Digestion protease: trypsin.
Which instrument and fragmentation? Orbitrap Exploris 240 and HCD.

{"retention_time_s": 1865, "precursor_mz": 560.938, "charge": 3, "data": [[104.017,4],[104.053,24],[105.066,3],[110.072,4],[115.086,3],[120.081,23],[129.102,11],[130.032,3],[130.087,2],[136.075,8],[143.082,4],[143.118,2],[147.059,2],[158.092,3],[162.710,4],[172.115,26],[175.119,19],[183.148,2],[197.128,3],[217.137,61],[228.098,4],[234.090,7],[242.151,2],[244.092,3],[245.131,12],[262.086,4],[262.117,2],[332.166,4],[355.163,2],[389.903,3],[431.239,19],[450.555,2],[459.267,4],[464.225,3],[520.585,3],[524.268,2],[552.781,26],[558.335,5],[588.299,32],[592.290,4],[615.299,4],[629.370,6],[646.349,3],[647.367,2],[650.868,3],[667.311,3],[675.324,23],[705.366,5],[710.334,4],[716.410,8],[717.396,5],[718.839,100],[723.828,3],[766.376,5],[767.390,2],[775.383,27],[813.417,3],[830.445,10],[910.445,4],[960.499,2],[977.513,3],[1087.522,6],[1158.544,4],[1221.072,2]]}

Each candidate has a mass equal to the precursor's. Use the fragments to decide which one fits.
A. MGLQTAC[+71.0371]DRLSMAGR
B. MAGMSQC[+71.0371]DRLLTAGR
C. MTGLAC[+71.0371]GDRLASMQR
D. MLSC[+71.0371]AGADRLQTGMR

Chosen: D (MLSC[+71.0371]AGADRLQTGMR). In terms of matched b and y ions, the counts are 2 for A, 2 for B, 5 for C and 13 for D.

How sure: fairly confident, 90%
Identified fragments: 175.119: y1 +R | 464.225: y4 +TGM | 592.290: y5 +Q | 705.366: y6 +L | 431.239: y7^2 +R | 524.268: y9^2 +AD | 552.781: y10^2 +G | 588.299: y11^2 +A | 675.324: y12^2 +C[+71.0371] | 718.839: y13^2 +S | 775.383: y14^2 +L | 245.131: b2 +ML | 332.166: b3 +S | 158.092: y1-NH3 | 1087.522: y10-NH3 | 710.334: y13-NH3^2 | 766.376: y14-H2O^2 | 217.137: a2 | 234.090: internal SC[+71.0371]-CO | 242.151: internal LQ | 244.092: internal GAD | 262.086: internal SC[+71.0371] | 104.053: Imm-M